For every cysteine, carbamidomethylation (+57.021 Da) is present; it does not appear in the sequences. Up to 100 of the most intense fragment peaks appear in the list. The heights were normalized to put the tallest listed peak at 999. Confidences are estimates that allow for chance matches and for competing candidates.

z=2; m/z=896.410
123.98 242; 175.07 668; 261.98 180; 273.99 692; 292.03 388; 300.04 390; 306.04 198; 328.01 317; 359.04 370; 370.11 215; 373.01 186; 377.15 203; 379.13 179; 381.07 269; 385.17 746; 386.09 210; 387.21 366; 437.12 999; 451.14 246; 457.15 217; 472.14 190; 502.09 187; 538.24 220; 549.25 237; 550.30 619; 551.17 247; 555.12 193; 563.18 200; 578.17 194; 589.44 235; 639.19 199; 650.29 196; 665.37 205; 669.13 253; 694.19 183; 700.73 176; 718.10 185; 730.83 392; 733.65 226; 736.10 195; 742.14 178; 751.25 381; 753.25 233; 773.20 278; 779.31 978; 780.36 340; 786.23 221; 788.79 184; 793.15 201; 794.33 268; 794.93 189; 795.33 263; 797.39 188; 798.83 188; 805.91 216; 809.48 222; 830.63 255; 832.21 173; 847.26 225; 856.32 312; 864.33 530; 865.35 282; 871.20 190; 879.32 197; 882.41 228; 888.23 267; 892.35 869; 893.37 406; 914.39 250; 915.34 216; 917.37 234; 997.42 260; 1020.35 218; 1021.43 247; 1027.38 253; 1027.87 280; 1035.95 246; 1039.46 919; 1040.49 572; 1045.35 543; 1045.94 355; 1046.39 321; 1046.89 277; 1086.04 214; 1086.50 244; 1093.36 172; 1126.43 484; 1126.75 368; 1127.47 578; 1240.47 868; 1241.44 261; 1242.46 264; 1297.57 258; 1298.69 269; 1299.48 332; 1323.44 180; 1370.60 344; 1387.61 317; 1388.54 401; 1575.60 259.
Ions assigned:
175.07 y1
451.14 y3
550.30 y4
665.37 y5
779.31 y6
892.35 y7
1039.46 y8
1126.43 y9
1240.47 y10
1387.61 y11
794.33 y13^2
292.03 b3
753.25 b7
1127.47 b10
1242.46 b11
1021.43 y8-18
273.99 b3-18
387.21 b4-18
1323.44 b12-18
377.15 a4
551.17 y4 iso1
780.36 y6 iso1
893.37 y7 iso1
1040.49 y8 iso1
1241.44 y10 iso1
Peptide matches:
* GM(ox)SIM(ox)NSFINDVFER (0.99)
Chemical formula: C76H118N20O26S2
Monoisotopic mass: 1790.7968 Da
Matched intensity: 36%
Bonds covered: 12 of 14
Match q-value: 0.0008
Neutral mass: 1790.805 Da

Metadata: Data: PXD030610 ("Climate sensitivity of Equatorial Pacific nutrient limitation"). Surface-seawater microbial communities were sampled at five major sites along a tropical Pacific transect running from iron-limited to nitrogen-limited waters, alongside nutrient-addition bioassays and fluorescence measurements. The metaproteomes, focused on Prochlorococcus nutrient-stress and photosystem proteins, were compared across the iron-to-nitrogen limitation transition. The sample: organism: marine plankton community; material: filtered near-surface seawater particles. The protease here was trypsin. The instrument was Orbitrap Fusion. Fragment tolerance: 0.5 m/z.